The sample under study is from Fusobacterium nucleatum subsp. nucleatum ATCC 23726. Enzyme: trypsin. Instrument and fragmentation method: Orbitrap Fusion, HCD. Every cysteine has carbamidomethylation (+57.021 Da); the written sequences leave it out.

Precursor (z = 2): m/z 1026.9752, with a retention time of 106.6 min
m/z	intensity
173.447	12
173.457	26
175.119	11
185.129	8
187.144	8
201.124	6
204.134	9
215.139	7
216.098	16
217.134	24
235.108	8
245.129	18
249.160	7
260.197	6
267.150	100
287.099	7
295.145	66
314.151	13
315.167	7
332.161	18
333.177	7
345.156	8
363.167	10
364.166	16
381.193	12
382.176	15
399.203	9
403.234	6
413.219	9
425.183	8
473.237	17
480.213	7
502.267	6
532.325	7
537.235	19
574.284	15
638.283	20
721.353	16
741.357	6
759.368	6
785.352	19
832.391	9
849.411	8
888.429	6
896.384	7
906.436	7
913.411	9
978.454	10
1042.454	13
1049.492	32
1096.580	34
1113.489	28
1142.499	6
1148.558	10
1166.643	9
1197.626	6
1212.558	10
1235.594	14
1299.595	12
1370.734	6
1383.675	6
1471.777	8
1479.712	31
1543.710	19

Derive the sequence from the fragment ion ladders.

Precursor neutral mass is 2051.936 Da (m/z 1026.9752, charge state 2+).

y series read C-terminus first; origin at water plus a proton (19.018):
y2 204.134: +185.116 = a gap, perhaps G + K
y3 333.177: +129.043 = E
y4 480.213: +147.036 = M(+15.99)
y5 537.235: +57.022 = G
y6 638.283: +101.048 = T
y7 785.352: +147.069 = F
y8 913.411: +128.059 = Q
y9 1042.454: +129.043 = E
y10 1113.489: +71.035 = A
y11 1212.558: +99.069 = V
y12 1299.595: +87.037 = S
y14 1543.710: +244.115 = a gap, perhaps F + P, or L/I + M
From the last y ion to the intact peptide (MH+): 509.23 = a gap, left open

b series read N-terminus first; origin at a proton (1.007):
b2 295.145: +294.138 = a gap consistent with F + F
b3 382.176: +87.031 = S

Across the two ladders, b 382.176 to the complement of y 1543.710: 128.06 = Q

Combined: [294.138 Da]SQ[244.115 Da]SVAEQFTGM(ox)E[185.116 Da]. These steps give only the mass of each gap.

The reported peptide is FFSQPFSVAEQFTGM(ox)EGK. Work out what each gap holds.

294.138 = FF (calculated 294.137)
244.115 = PF (calculated 244.121)
185.116 = GK (calculated 185.116)
The peptide's calculated mass is 2051.930 Da.

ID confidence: 99%
Fragment matches:
204.134,y2
216.098,int SQ
217.134,int PF-28
235.108,int FS
245.129,int PF
267.150,a2
295.145,b2
314.151,int PFS-18
315.167,y3-18
332.161,int PFS
333.177,y3
345.156,int FSQ-18
363.167,int FSQ
364.166,b3-18
382.176,b3
473.237,y5-64
480.213,y4
502.267,int PFSVA
537.235,y5
574.284,y6-64
638.283,y6
721.353,y7-64
785.352,y7
849.411,y8-64
896.384,y8-17
913.411,y8
978.454,y9-64
1042.454,y9
1049.492,y10-64
1113.489,y10
1148.558,y11-64
1212.558,y11
1235.594,y12-64
1299.595,y12
1479.712,y14-64
1543.710,y14